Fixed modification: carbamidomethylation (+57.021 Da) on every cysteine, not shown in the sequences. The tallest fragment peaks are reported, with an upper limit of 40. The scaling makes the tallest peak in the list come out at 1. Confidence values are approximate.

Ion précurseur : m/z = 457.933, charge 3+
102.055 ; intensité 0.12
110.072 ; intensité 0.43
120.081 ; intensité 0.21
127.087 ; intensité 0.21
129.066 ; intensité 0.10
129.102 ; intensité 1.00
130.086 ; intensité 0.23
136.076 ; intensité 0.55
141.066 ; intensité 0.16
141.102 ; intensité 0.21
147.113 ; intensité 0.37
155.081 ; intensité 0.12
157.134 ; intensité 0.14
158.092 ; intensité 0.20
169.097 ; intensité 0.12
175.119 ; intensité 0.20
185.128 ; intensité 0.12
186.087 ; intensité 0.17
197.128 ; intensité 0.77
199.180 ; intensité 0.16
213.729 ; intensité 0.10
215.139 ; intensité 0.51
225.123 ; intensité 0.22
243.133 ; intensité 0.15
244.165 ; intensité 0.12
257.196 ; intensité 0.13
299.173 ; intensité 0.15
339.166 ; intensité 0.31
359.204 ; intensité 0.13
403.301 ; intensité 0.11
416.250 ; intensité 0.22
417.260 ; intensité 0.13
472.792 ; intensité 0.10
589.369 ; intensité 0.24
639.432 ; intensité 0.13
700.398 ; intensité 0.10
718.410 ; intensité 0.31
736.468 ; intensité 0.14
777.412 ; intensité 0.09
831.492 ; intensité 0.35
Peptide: ELNALLEGEKKK
Confidence: 0.99
Modifications: none
Molecular formula: C60H106N16O20
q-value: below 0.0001
Precursor neutral mass: 1370.777 Da
Ions assigned:
102.055,a(1)
129.102,y(1)-H2O
130.086,y(1)-NH3
147.113,y(1)
215.139,a(2)
225.123,b(2)-H2O
243.133,b(2)
257.196,y(2)-H2O
299.173,int LNA
339.166,b(3)-H2O
403.301,y(3)
416.250,y(7) 2+
472.792,y(8) 2+
589.369,y(5)
700.398,y(6)-H2O
718.410,y(6)
831.492,y(7)

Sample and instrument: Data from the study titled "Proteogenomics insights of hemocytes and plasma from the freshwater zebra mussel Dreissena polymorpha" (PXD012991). Organism: Dreissena polymorpha. Enzyme: trypsin. Measurements were performed with Q Exactive as the instrument.